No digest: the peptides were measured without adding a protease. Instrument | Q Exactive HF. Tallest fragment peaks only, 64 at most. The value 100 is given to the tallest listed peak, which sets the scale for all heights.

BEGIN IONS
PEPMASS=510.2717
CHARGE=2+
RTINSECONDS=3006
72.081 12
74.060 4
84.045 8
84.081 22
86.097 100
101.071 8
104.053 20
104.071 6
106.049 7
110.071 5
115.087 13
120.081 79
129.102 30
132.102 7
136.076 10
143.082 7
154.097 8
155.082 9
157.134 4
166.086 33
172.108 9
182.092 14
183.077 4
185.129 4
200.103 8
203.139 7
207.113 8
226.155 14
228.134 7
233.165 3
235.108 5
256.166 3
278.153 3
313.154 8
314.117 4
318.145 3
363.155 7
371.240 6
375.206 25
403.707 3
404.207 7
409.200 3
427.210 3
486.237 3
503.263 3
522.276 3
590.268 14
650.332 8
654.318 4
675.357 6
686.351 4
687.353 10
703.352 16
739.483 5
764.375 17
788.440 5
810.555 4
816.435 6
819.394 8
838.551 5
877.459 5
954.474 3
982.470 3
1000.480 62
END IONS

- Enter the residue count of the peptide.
  It has 9 residues.

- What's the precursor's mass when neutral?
  Using (m/z − 1.00728) × 2, the mass is 1018.529 Da.

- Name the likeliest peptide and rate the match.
  AAINFQPKM - 99%

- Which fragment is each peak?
  84.045: Imm-Q-NH3 | 84.081: Imm-K-NH3 | 86.097: Imm-L/I | 101.071: Imm-Q | 104.053: Imm-M | 115.087: a2 | 120.081: Imm-F | 143.082: b2 | 256.166: b3 | 278.153: y2 | 375.206: y3 | 486.237: y4-NH3 | 503.263: y4 | 650.332: y5 | 764.375: y6 | 877.459: y7